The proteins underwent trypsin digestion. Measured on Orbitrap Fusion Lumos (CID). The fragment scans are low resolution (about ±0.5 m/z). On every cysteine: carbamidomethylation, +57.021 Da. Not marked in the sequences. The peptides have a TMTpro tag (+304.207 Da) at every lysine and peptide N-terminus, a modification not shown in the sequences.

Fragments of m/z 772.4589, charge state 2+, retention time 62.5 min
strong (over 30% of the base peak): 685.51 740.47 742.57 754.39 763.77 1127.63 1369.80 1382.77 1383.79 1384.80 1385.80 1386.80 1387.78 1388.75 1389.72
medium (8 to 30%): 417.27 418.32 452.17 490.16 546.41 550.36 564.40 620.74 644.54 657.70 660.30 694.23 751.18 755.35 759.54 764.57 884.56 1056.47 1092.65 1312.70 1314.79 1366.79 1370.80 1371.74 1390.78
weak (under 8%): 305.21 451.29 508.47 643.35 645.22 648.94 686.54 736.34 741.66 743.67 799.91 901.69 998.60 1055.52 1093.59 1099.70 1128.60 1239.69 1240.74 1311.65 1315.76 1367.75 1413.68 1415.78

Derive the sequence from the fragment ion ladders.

The precursor at m/z 772.4589 with charge 2+ has a neutral mass of 1542.903 Da.

The y series goes from the C-terminus, and its starting value is water plus a proton (19.018):
y 417.27: +398.25 = an unassigned stretch
y 546.41: +129.14 = E
y 660.30: +113.89 = N
y 1092.65: +432.35 = K(+304.21)
Gap from the last y ion to MH+: 451.26 = F with the terminal +304.21

b series, N-terminal residue first, counted from a proton (1.007):
b1 452.17: +451.16 = F with the terminal +304.21
b2 884.56: +432.39 = K(+304.21)
b3 998.60: +114.04 = N
b4 1127.63: +129.03 = E
b5 1240.74: +113.11 = L/I
b6 1369.80: +129.06 = E
From the last b ion to the whole peptide (MH+, less water): 156.10 = R

The peptide assignment is FKNELER, for which the calculated mass is 1542.902 Da. These steps cannot tell L from I.

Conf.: firm, 98%
Assignments: 763.77 -> prec-H2O(2+), 1369.80 -> b6, 1127.63 -> b4, 685.51 -> b6(2+), 417.27 -> y3, 1092.65 -> y6, 1370.80 -> b6 13C, 660.30 -> y5, 884.56 -> b2, 452.17 -> b1, 564.40 -> b4(2+), 546.41 -> y4, 1240.74 -> b5, 998.60 -> b3, 1128.60 -> b4 13C, 1093.59 -> y6 13C, 643.35 -> y5-NH3, 1099.70 -> a4